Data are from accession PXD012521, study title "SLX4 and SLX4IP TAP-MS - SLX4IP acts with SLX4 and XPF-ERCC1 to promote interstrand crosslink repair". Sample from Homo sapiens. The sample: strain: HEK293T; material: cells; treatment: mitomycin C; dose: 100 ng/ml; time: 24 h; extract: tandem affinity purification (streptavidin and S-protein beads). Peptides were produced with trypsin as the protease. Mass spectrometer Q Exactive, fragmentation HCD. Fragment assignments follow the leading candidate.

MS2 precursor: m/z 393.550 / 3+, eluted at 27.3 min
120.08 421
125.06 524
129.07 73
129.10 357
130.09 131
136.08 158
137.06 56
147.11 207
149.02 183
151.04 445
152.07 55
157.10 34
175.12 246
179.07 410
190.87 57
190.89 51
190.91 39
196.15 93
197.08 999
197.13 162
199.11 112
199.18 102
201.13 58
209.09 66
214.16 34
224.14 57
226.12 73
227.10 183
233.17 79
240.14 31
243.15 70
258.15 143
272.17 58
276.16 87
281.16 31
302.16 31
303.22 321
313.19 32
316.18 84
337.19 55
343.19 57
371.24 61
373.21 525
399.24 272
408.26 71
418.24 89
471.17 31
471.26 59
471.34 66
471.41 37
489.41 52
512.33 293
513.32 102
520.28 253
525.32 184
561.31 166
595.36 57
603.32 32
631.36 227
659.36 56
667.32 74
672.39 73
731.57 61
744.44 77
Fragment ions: 120.08 -> immonium F; 129.10 -> y1-H2O; 130.09 -> y1-NH3; 147.11 -> y1; 226.12 -> b2-NH3; 243.15 -> b2; 258.15 -> y2-H2O; 272.17 -> a3; 276.16 -> y2; 371.24 -> a4; 373.21 -> y3; 399.24 -> b4; 512.33 -> b5; 520.28 -> y4; 595.36 -> b6-CH4SO; 603.32 -> y5-CH4SO; 659.36 -> b6; 667.32 -> y5
Sequence: NKGVLM[+15.9949]FPEK 99%
Modifications: oxidation on M6
Monoisotopic mass: 1177.6165 Da
Share of listed intensity explained: 34%
Protein's organism: Homo sapiens
Precursor neutral mass: 1177.628 Da